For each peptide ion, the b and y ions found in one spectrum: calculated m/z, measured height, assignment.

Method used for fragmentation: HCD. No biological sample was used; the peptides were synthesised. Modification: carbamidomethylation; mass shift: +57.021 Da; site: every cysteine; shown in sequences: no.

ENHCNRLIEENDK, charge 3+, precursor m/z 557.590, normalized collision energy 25
147.113 (25) <y1>; 244.093 (12) <b2>; 376.183 (12) <y3>
381.152 (12) <b3>; 462.709 (12) <b7²⁺>; 505.225 (12) <y4>
519.251 (19) <b8²⁺>; 565.794 (19) <y9²⁺>; 583.772 (6) <b9²⁺>
634.268 (19) <y5>; 645.809 (81) <y10²⁺>; 648.294 (12) <b10²⁺>
705.315 (12) <b11²⁺>; 714.338 (100) <y11²⁺>; 747.352 (19) <y6>
762.828 (44) <b12²⁺>

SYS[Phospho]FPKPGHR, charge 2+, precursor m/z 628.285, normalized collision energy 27
175.119 (26) <y1>; 251.103 (11) <b2>; 346.204 (8) <y6²⁺>
418.101 (8) <b3>; 419.738 (59) <y7²⁺>; 466.252 (64) <y4>
503.237 (15) <y8²⁺>; 594.347 (6) <y5>; 691.400 (100) <y6>
838.468 (62) <y7>

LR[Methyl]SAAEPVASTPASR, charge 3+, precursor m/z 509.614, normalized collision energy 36
175.119 (6) <y1>; 215.624 (8) <y4²⁺>; 262.151 (2) <y2>
266.148 (1) <y5²⁺>; 284.208 (1) <b2>; 321.682 (5) <b6²⁺>
333.188 (4) <y3>; 370.208 (24) <b7²⁺>; 419.743 (2) <b8²⁺>
430.241 (39) <y4>; 442.277 (4) <b4>; 443.243 (1) <y9²⁺>
513.314 (22) <b5>; 531.289 (8) <y5>; 618.321 (30) <y6>
642.357 (100) <b6>; 689.358 (59) <y7>; 739.410 (3) <b7>
788.426 (8) <y8>; 838.478 (8) <b8>; 885.479 (4) <y9>
909.515 (3) <b9>

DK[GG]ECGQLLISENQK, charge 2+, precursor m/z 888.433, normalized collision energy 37
147.113 (14) <y1>; 275.171 (21) <y2>; 358.172 (25) <b2>
389.214 (43) <y3>; 487.215 (31) <b3>; 518.257 (20) <y4>
605.289 (100) <y5>; 718.373 (43) <y6>; 831.457 (30) <y7>
832.325 (6) <b6>; 944.541 (20) <y8>; 1058.494 (6) <b8>
1129.621 (12) <y10>; 1289.652 (7) <y11>

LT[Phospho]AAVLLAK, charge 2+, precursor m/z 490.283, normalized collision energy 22
147.113 (11) <y1>; 218.150 (15) <y2>; 295.105 (35) <b2>
331.234 (10) <y3>; 343.234 (2) <y7²⁺>; 366.142 (3) <b3>
437.180 (11) <b4>; 444.318 (17) <y4>; 536.248 (2) <b5>
543.386 (24) <y5>; 614.424 (43) <y6>; 685.461 (100) <y7>
866.475 (31) <y8>

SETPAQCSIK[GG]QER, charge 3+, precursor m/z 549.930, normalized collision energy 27
175.119 (2) <y1>; 217.082 (40) <b2>; 304.162 (3) <y2>
318.130 (12) <b3>; 337.683 (3) <y4²⁺>; 394.225 (2) <y5²⁺>
432.220 (8) <y3>; 437.741 (1) <y6²⁺>; 517.756 (3) <y7²⁺>
581.785 (5) <y8²⁺>; 617.304 (8) <y9²⁺>; 665.830 (100) <y10²⁺>
674.358 (14) <y4>; 716.354 (61) <y11²⁺>; 787.442 (4) <y5>
874.474 (5) <y6>; 1034.505 (7) <y7>; 1162.563 (2) <y8>
1233.600 (2) <y9>